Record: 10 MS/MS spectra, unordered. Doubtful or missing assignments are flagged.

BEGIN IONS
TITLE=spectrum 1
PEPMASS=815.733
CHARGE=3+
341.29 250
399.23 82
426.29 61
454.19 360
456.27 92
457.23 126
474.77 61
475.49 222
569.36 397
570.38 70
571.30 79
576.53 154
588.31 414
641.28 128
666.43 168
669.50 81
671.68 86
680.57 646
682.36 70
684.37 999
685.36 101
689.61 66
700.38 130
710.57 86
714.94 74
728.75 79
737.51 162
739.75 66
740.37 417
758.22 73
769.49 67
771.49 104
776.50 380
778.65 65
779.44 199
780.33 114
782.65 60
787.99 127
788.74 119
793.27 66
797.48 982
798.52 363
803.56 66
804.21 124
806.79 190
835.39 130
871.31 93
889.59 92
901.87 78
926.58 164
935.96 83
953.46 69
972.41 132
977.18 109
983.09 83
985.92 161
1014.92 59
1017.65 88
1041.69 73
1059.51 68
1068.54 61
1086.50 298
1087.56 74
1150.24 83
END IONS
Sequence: EVVADEDLTNPNMQISLTEAQK
Match probability: 99%
Cleavages seen: 12 of 21; Protein's organism: Bacteroides thetaiotaomicron; Stretches of unproven order: E1-V3, D5-D7, P11-M13, E19-K22
Ion assignments: b4 at 399.23, y4-H2O at 457.23, y4 at 475.49, y5 at 576.53, y12++ at 680.57, y6 at 689.61, b13++ at 714.94, y13++ at 737.51, b7-H2O at 740.37, b7 at 758.22, y7 at 776.50, y14++ at 787.99, b8 at 871.31, y8 at 889.59, b17-H2O++ at 926.58, b9 at 972.41, b18-H2O++ at 977.18, b18++ at 985.92, y9 at 1017.65, b19-H2O++ at 1041.69, y19++ at 1059.51, b10-H2O at 1068.54, b10 at 1086.50, b10 M+1 at 1087.56

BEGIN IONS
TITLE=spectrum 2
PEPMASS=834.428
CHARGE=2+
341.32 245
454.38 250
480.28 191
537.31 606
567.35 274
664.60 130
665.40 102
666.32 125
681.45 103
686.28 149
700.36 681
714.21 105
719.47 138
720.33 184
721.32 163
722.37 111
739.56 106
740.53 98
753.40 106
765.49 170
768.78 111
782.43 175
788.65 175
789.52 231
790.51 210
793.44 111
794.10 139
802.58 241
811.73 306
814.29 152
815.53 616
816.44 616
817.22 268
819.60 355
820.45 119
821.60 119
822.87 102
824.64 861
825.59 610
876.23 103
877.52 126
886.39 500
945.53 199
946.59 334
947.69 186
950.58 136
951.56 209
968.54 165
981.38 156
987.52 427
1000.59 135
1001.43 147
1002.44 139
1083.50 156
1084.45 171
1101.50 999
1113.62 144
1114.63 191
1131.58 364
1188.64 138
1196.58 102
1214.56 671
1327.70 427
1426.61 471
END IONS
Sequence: IQVILNTWYGGEM[+15.9949]K
Match probability: 99%
Cleavages seen: 9 of 13; Protein's organism: Bacteroides thetaiotaomicron; Stretches of unproven order: I1-Q2, G11-K14
Ion assignments: b3 at 341.32, b4 at 454.38, y4 at 480.28, y5 at 537.31, b5 at 567.35, b6 at 681.45, y6 at 700.36, b7-NH3 at 765.49, b7 at 782.43, y7 at 886.39, b8-H2O at 950.58, b8-NH3 at 951.56, b8 at 968.54, y8 at 987.52, y9-H2O at 1083.50, y9-NH3 at 1084.45, y9 at 1101.50, b9-H2O at 1113.62, b9-NH3 at 1114.63, b9 at 1131.58, b10 at 1188.64, y10-H2O at 1196.58, y10 at 1214.56, y11 at 1327.70, y12 at 1426.61

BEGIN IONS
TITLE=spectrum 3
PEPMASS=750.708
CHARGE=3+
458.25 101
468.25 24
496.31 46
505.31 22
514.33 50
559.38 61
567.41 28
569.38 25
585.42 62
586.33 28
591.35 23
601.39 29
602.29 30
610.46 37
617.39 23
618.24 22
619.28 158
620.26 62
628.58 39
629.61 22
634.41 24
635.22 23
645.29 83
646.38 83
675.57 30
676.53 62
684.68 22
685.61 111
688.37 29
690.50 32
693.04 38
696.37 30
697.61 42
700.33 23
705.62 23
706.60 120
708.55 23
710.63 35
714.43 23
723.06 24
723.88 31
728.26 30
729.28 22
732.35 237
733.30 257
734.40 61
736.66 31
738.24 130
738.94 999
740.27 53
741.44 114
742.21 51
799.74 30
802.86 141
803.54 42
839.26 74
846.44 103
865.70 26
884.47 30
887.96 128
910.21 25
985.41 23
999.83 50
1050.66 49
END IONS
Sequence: VDSYGSMVPISNVAALSTPDAR
Match probability: 90%
Cleavages seen: 5 of 21; Protein's organism: Bacteroides thetaiotaomicron; Stretches of unproven order: V1-M7, P9-L16, P19-R22
Ion assignments: y4 at 458.25, y5 at 559.38, y14++ at 706.60, b7 at 740.27, y7-H2O at 741.44, b16++ at 802.86, b17++ at 846.44, b18-H2O++ at 887.96

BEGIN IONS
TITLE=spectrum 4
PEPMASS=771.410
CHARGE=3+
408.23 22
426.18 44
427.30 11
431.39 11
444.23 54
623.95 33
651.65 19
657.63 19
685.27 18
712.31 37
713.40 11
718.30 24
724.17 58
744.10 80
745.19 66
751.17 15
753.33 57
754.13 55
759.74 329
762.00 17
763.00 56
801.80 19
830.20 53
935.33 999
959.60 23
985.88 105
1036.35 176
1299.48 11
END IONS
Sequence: AAVTTPIGLPGAEGYKDGGPEIAK
Match probability: 90%
Cleavages seen: 5 of 23; Stretches of unproven order: P6-I7, G8-K24
Ion assignments: b5-H2O at 426.18, b5-H2O M+1 at 427.30, b5 at 444.23, y22+++ at 724.17, y17++ at 830.20, y19++ at 935.33, y20++ at 985.88, y21++ at 1036.35

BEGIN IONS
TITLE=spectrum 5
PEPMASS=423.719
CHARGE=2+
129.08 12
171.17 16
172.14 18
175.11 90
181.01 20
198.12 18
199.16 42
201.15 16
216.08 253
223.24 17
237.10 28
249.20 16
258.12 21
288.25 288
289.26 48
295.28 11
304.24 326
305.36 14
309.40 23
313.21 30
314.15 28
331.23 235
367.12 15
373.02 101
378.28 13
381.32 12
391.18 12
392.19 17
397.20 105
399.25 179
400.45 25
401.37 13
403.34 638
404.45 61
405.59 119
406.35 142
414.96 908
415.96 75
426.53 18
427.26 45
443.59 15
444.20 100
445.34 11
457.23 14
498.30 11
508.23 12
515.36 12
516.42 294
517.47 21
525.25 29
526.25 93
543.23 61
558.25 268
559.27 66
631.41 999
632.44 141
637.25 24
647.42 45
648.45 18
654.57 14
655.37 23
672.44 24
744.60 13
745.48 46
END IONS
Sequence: SQDLDIR
Match probability: 40%
Could also be: SQLDDIR (5%)
Two adjacent residues could be the other way round.
Ion assignments, assuming the first: y1 at 175.11, b2-NH3 at 199.16, b2 at 216.08, y2 at 288.25, b3-H2O at 313.21, b3 at 331.23, y3 at 403.34, y3 M+1 at 404.45, precursor-H2O++ at 414.96, b4-NH3 at 427.26, b4 at 444.20, b4 M+1 at 445.34, y4 at 516.42, y4 M+1 at 517.47, y5 at 631.41, y5 M+1 at 632.44, b6-NH3 at 655.37, b6 at 672.44

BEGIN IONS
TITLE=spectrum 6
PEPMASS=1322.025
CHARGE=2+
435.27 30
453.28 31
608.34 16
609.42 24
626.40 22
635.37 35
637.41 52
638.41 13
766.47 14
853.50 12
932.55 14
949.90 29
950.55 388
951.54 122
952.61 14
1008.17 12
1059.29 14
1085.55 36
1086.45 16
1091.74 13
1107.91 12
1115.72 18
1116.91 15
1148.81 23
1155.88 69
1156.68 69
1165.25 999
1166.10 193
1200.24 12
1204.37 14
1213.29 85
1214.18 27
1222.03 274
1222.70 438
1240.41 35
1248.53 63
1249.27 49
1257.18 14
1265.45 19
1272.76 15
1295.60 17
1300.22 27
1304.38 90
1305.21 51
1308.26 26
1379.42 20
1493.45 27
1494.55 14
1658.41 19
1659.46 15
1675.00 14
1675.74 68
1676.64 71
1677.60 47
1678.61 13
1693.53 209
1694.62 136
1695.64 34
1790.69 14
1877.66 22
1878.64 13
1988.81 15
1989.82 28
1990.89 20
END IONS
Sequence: no reliable match

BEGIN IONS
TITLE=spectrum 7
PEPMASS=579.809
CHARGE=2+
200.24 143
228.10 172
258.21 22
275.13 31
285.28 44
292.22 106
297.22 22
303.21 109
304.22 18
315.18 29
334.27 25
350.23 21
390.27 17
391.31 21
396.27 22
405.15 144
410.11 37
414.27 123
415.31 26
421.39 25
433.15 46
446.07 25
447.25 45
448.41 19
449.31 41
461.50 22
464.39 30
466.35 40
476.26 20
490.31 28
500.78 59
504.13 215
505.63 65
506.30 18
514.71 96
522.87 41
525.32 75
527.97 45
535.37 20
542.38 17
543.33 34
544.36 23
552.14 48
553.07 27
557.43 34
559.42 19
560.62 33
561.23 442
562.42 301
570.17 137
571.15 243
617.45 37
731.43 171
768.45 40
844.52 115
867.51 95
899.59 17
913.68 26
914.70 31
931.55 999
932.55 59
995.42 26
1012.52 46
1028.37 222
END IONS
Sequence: no reliable match

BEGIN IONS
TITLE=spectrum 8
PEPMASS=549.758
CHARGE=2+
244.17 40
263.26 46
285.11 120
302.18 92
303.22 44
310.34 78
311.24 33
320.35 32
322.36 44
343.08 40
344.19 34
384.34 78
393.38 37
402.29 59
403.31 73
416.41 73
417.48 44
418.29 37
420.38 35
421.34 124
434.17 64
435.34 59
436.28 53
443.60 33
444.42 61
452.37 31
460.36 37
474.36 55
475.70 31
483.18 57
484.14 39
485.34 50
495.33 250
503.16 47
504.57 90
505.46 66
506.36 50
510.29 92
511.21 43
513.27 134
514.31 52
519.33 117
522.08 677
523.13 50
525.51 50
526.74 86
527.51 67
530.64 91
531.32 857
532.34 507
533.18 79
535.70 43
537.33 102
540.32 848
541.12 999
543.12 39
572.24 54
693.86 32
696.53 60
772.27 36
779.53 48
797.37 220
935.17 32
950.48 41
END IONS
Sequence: WDTGETVYK
Match probability: 65%
Ion assignments: b2-NH3 at 285.11, b2 at 302.18, y2 at 310.34, b3 at 403.31, b4 at 460.36, y4 at 510.29, precursor-H2O++ at 541.12, y6 at 696.53, y7-H2O at 779.53, y7 at 797.37

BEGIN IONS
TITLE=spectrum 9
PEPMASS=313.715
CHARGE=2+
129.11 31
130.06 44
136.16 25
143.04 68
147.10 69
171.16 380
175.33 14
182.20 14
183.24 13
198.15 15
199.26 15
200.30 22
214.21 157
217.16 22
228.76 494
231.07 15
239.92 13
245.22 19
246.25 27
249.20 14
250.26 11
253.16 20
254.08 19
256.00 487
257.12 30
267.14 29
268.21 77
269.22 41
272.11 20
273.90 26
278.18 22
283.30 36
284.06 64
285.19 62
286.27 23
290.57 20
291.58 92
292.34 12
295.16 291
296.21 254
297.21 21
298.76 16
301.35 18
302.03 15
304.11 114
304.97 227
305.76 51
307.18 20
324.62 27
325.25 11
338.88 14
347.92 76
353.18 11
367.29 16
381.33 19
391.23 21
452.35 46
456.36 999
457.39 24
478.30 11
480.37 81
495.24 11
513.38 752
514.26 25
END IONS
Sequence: none found

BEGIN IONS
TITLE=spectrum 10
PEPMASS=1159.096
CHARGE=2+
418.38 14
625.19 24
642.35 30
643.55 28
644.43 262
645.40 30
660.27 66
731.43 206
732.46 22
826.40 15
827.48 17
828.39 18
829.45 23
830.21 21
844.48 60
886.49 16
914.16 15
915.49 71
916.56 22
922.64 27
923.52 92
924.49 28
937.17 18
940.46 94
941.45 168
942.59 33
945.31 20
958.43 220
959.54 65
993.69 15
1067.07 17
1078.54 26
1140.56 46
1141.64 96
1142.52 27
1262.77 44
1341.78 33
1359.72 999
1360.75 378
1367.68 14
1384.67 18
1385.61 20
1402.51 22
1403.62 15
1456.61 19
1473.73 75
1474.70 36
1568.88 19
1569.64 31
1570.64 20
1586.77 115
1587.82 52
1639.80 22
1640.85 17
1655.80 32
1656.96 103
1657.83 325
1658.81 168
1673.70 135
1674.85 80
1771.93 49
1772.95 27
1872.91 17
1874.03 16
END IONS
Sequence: ALFITNPSNPPSYALSPETAAR
Match probability: 99%
Cleavages seen: 8 of 21; Stretches of unproven order: A1-T5, P7-N9, P11-S12, A14-L15, P17-R22
Ion assignments: b6-H2O at 642.35, y6 at 644.43, y6 M+1 at 645.40, b6 at 660.27, y7 at 731.43, y7 M+1 at 732.46, y16++ at 829.45, y9 at 915.49, y9 M+1 at 916.56, b9-H2O at 940.46, b9-NH3 at 941.45, b9-NH3 M+1 at 942.59, b9 at 958.43, b9 M+1 at 959.54, y10 at 1078.54, y12 at 1262.77, y13-H2O at 1341.78, y13 at 1359.72, y13 M+1 at 1360.75, b13-H2O at 1384.67, b15-NH3 at 1569.64, b15-NH3 M+1 at 1570.64, b15 at 1586.77, b15 M+1 at 1587.82, y16-H2O at 1639.80, b16-H2O at 1655.80, b16-NH3 at 1656.96, y16 at 1657.83, y16 M+1 at 1658.81, b16 at 1673.70, b16 M+1 at 1674.85, y17 at 1771.93, y17 M+1 at 1772.95

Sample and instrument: The sample was sourced from Bacteroides thetaiotaomicron. Proteins were subjected to digestion with trypsin. What were the spectra measured on? LTQ Orbitrap Classic. Fragment m/z values are accurate only to about 0.5.